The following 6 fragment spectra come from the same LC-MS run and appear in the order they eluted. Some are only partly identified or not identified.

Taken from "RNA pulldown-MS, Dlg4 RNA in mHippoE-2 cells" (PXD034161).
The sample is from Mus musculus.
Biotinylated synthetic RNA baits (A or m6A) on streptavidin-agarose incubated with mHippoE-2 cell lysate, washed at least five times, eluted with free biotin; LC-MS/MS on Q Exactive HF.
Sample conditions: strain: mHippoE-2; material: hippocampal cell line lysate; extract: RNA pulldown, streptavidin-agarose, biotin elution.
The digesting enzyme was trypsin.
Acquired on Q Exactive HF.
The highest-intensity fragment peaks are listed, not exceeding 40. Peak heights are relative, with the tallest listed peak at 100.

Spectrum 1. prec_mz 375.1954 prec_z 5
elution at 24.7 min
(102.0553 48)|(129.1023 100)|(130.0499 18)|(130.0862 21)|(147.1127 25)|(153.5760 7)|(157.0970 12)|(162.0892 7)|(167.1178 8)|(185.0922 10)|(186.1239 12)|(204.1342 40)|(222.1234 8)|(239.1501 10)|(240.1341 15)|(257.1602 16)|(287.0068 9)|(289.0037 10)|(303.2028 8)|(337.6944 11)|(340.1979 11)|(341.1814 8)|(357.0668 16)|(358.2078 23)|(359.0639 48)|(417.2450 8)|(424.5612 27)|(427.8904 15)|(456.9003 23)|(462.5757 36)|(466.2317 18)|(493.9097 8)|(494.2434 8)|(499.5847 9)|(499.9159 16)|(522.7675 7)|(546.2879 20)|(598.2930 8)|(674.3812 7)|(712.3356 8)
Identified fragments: y1 147.1127; y2 204.1342; y3 303.2028; y4 417.2450; y5 546.2879; y6 674.3812; y6++ 337.6944; y10++ 522.7675; y12+++ 424.5612; y13+++ 462.5757; b2 257.1602; b3 358.2078; y1-H2O 129.1023; y1-NH3 130.0862; y2-H2O 186.1239; b2-H2O 239.1501; b2-NH3 240.1341; b3-H2O 340.1979; b3-NH3 341.1814; int. VG 157.0970; int. PS 185.0922; immonium E 102.0553
Best match: KQTENARPSGEKENVGK
Reliability: very likely, 90%
Could also be: none close
Theoretical neutral mass: 1870.9497 Da; Share of listed intensity explained: 66%

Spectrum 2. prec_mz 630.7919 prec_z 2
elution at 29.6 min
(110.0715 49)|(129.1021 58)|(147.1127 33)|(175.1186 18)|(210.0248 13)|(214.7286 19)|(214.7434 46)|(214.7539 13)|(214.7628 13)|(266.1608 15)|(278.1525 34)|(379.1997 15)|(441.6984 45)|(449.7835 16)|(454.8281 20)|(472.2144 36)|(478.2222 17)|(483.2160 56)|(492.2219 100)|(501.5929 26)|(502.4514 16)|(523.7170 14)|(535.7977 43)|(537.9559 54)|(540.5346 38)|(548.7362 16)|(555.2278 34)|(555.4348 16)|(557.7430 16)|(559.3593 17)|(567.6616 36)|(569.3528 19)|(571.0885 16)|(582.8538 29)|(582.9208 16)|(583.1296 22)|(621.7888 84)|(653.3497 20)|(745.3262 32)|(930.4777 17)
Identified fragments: y1 147.1127; y2 278.1525; y3 379.1997; b4 472.2144; b6 745.3262; b7++ 441.6984; b8++ 492.2219; b9++ 557.7430; y1-H2O 129.1021; b8-H2O++ 483.2160; b9-H2O++ 548.7362; precursor-H2O++ 621.7888; immonium H 110.0715
Best match: RAEDLC[+57.0215]HTMK
Reliability: very likely, 90%
Could also be: none close
Theoretical neutral mass: 1259.5751 Da; Share of listed intensity explained: 48%

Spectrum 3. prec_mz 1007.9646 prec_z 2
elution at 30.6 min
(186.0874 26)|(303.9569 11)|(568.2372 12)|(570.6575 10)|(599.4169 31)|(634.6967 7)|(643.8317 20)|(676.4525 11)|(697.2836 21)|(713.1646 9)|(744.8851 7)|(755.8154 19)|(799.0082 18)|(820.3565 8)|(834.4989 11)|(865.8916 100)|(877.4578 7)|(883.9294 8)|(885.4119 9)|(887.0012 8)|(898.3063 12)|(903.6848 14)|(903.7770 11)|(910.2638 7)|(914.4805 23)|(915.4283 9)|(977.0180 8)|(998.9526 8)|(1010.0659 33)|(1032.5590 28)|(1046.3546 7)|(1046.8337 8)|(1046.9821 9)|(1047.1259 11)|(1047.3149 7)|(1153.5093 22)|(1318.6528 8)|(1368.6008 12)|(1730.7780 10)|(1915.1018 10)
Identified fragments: y5 568.2372; y6 697.2836; y11 1153.5093; y13 1368.6008; y17 1730.7780; y17++ 865.8916; y18++ 915.4283; b2 186.0874; b14 1318.6528; precursor-H2O++ 998.9526
Best match: GQVPGHASQGTQAVESSC[+57.0215]SK
Reliability: very likely, 90%
Could also be: none close
Theoretical neutral mass: 2013.9174 Da; Share of listed intensity explained: 37%

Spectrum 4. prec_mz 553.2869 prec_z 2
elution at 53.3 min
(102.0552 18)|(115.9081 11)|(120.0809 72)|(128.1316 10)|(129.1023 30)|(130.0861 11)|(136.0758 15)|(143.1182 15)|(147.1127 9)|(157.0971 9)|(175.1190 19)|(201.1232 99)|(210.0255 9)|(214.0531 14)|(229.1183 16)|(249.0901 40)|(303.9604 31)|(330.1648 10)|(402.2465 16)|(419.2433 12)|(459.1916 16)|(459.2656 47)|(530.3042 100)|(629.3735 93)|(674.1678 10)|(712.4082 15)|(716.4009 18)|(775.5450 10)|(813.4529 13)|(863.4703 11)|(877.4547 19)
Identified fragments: y1 175.1190; y4 402.2465; y5 459.2656; y6 530.3042; y7 629.3735; y9 877.4547; b2 229.1183; b3 330.1648; y8-CH4SO 712.4082; y9-CH4SO 813.4529; b4-H2O 459.1916; a2 201.1232; int. TM[+15.9949] 249.0901
Best match: DITM[+15.9949]VAGGLGR
Reliability: near certain, 99%
Could also be: none close
Theoretical neutral mass: 1104.5597 Da; Share of listed intensity explained: 62%

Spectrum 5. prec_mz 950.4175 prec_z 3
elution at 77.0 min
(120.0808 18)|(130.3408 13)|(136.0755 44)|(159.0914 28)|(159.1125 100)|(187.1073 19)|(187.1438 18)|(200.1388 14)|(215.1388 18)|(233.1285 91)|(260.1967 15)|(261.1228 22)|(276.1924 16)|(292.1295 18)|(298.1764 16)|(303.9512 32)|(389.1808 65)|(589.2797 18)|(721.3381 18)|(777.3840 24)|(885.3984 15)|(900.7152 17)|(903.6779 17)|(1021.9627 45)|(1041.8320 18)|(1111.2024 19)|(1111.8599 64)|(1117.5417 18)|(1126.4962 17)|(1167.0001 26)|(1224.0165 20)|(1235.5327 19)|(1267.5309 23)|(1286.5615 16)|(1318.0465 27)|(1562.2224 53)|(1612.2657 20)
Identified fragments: y2 260.1967; y14++ 885.3984; y16++ 1021.9627; y19++ 1224.0165; y20++ 1267.5309; y21++ 1318.0465; b2 215.1388; y20-CH4SO++ 1235.5327; b3-H2O 298.1764; a2 187.1438; immonium F 120.0808; immonium W 159.0914
Best match: LTTSDC[+57.0215]EC[+57.0215]LFQAEDRDDM[+15.9949]LSWIK
Reliability: very likely, 90%
Could also be: none close
Theoretical neutral mass: 2848.2354 Da; Share of listed intensity explained: 25%

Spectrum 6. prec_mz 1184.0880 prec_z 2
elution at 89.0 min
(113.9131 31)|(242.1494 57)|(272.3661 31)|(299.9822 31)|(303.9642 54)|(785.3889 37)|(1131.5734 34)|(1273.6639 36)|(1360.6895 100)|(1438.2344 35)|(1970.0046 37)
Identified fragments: b2 242.1494; b8 785.3889; b12 1273.6639; b13 1360.6895
Best match: QLAALAC[+57.0215]GLFVESEGVDFERR
Reliability: toss-up, 60%
Could also be: anything else - toss-up, 40%